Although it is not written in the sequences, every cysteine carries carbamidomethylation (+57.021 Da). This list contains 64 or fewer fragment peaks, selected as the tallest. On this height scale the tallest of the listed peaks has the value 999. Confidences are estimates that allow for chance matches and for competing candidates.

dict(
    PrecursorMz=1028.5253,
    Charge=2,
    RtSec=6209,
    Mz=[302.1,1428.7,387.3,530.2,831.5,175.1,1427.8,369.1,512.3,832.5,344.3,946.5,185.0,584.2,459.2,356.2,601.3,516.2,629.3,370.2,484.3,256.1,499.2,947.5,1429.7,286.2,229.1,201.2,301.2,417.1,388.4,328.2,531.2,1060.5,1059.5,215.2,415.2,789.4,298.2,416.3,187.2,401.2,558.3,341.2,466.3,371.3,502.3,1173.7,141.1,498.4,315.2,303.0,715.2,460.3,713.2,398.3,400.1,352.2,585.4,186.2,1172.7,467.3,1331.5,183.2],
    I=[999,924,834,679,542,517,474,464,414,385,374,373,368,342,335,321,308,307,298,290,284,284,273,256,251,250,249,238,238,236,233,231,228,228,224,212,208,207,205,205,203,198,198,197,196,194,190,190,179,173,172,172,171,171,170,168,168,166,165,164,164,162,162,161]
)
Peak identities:
  175.1 y1
  387.3 y3
  502.3 y4
  831.5 y7
  946.5 y8
  1059.5 y9
  1172.7 y10
  1427.8 y13
  187.2 b2
  302.1 b3
  415.2 b4
  530.2 b5
  629.3 b6
  484.3 y4-H2O
  512.3 b5-H2O
  601.3 a6
  388.4 y3 M+1
  531.2 b5 M+1
  947.5 y8 M+1
Best hit: AN(deam)DIDVPSALIDSEIDVLR (confidence 90%)
Chemical formula: C88H146N22O34 | Precursor error: -0.6 ppm | Intensity explained: 40% | Observed mass: 2055.036 Da | Order taken from the database: A1-N2, P7-A9, S13-I15, V17-L18

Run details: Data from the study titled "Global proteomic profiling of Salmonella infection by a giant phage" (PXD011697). Species sampled: Salmonella phage SPN3US. Sample details: material: cells; medium: M9CA medium with glucose. Proteins were proteolysed with trypsin. For these measurements the instrument was Orbitrap Fusion Lumos. The fragment scans are low resolution (about ±0.5 m/z).